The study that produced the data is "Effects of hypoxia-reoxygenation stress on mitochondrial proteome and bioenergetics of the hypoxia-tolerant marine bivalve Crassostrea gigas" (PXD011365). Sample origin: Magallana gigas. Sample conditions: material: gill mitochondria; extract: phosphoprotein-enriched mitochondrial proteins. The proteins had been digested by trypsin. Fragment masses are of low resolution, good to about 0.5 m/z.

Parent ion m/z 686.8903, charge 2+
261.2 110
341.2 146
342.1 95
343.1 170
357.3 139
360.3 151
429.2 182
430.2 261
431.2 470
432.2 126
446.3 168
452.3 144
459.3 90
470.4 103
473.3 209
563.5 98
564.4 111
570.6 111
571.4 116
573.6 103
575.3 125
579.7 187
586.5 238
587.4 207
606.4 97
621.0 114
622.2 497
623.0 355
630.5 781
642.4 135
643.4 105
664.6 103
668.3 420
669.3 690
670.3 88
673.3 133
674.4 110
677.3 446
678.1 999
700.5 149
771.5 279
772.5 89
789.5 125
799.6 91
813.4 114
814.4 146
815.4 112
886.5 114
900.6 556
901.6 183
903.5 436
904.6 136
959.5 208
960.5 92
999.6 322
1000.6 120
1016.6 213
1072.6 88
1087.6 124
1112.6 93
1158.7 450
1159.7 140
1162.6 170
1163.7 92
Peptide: LPYVEALNIVNK 90%; alternatively TIAALNTLEGELK 5%
Modifications: none | Error: -7.4 ppm | Bond coverage: 9 of 11 | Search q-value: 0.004
Fragment assignments (best match): 261.2 y2 | 360.3 y3 | 587.4 y5 | 700.5 y6 | 771.5 y7 | 900.6 y8 | 999.6 y9 | 1162.6 y10 | 630.5 y11 2+ | 673.3 b6 | 1112.6 b10 | 473.3 b4 or y4 | 678.1 precursor-H2O 2+ | 772.5 y7 M+1 | 901.6 y8 M+1 | 1000.6 y9 M+1 | 1163.7 y10 M+1